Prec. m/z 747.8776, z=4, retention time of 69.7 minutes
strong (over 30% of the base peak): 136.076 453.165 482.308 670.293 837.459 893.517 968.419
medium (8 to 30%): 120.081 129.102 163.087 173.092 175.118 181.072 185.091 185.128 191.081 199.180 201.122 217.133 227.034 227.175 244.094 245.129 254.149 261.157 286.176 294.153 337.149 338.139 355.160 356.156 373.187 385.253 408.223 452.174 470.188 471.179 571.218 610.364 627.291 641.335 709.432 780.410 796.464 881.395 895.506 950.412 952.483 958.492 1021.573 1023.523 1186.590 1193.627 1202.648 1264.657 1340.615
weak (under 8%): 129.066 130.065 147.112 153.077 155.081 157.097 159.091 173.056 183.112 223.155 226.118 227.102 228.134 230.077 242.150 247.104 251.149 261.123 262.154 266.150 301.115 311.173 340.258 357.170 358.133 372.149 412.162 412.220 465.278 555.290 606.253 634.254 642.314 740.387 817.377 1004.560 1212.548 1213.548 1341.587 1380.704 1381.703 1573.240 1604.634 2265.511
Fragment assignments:
175.118: y1 +R
385.253: y3 +PL
482.308: y4 +P
610.364: y5 +Q
709.432: y6 +V
796.464: y7 +S
893.517: y8 +P
1021.573: y9 +Q
1193.627: y11 +GD
1264.657: y12 +A
191.081: b1 +[Carbamyl]-F
571.218: b5
670.293: b6 +V
881.395: b8 +PN
968.419: b9 +S
1212.548: b11 +PF
1340.615: b12 +Q
465.278: y4-NH3
1004.560: y9-NH3
950.412: b9-H2O
163.087: a1
242.150: internal-LAG
244.094: internal-GGE
286.176: internal-TAL
301.115: internal-GDQ
311.173: internal-VPN
372.149: internal-AGDQ
373.187: internal-PFQ
412.220: internal-QPSV
120.081: immonium F
1213.548: b11 iso1
Possible sequences:
1. [Carbamyl]-FGGEHVPNSPFQVTALAGDQPSVQPPLR (85%)
Modified residues: carbamylation on the N-terminus; Precursor mass error: -2.6 ppm; Intensity explained: 44%; Bond coverage: 17 of 27; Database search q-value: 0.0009; Protein match: Filamin-A (FLNA, P21333); Position in protein: 1726-1753; Taxon: Homo sapiens; Order taken from the database: G2-H5, P7-N8, P10-F11, V13-L16, G18-D19, P26-L27

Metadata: Sample origin: Homo sapiens. Conditions of this sample: strain: HepG2-NTCP-K7; material: cell extract; time: 5 min; extract: streptavidin bead pull-down, urea elution. Proteins were proteolysed with trypsin. Spectra from Orbitrap Exploris 480, fragmentation method HCD.